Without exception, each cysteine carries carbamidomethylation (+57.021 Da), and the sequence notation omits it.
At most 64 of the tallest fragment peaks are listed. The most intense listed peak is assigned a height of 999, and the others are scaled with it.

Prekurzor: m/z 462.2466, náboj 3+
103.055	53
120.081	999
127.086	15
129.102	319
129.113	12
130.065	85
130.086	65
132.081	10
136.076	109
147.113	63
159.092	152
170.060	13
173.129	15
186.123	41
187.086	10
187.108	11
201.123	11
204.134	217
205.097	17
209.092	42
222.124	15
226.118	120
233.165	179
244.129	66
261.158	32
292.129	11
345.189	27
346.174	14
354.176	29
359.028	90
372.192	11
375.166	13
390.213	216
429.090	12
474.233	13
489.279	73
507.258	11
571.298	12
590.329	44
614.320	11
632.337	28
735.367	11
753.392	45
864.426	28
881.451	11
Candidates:
  FLDKQYTVWGK (99%)
Modified residues: none | Explained intensity: 81% | Bond coverage: 8 of 10 | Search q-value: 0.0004 | Observed mass: 1383.718 Da
Ions assigned:
Imm-F 120.081
y(1)-H2O 129.102
y(1)-NH3 130.086
Imm-Y 136.076
y(1) 147.113
Imm-W 159.092
int(TV-CO) 173.129
y(2)-H2O 186.123
y(2)-NH3 187.108
int(TV) 201.123
y(2) 204.134
a(2) 233.165
b(4)-NH3 2+ 244.129
b(2) 261.158
int(QY) 292.129
y(3) 390.213
y(4) 489.279
y(5) 590.329
b(5) 632.337
y(6) 753.392
y(7)-NH3 864.426
y(7) 881.451

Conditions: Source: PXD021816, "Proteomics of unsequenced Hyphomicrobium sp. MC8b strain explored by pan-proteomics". The sample is from Hyphomicrobium sp. MC8b. For digestion, trypsin was used. Acquired on Q Exactive HF.